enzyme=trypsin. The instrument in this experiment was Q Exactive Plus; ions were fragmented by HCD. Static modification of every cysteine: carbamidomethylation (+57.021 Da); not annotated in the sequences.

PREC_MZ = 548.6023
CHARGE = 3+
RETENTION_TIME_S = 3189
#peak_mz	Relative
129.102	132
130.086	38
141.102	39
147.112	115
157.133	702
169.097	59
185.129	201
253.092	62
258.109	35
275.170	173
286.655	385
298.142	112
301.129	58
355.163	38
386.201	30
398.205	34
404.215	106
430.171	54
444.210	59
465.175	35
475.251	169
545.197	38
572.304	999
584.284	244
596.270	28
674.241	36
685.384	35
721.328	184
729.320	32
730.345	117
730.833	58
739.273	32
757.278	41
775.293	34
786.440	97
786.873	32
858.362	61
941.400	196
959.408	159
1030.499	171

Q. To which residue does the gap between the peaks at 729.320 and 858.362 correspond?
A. Observed 129.042, residue mass 129.043, matched to glutamate (E).

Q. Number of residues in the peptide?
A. Peptide length = 15 residues.

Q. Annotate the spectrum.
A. 147.112 (y1), 275.170 (y3), 404.215 (y4), 475.251 (y5), 572.304 (y6), 286.655 (y6^2), 685.384 (y7), 786.440 (y8), 1030.499 (y10), 584.284 (y11^2), 444.210 (y12^3), 730.345 (y13^2), 786.873 (y14^2), 185.129 (b2), 729.320 (b6), 858.362 (b7), 959.408 (b8), 129.102 (y1-H2O), 130.086 (y1-NH3), 386.201 (y4-H2O), 721.328 (y13-H2O^2), 941.400 (b8-H2O), 157.133 (a2), 141.102 (internal-PA-CO), 169.097 (internal-PA), 253.092 (internal-HD), 258.109 (internal-AEG), 298.142 (internal-PAE), 301.129 (internal-YH), 355.163 (internal-PAEG), 430.171 (internal-EYH), 545.197 (internal-EYHD)

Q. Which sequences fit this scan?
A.
- ALEYHDETLPAEGAK (secure)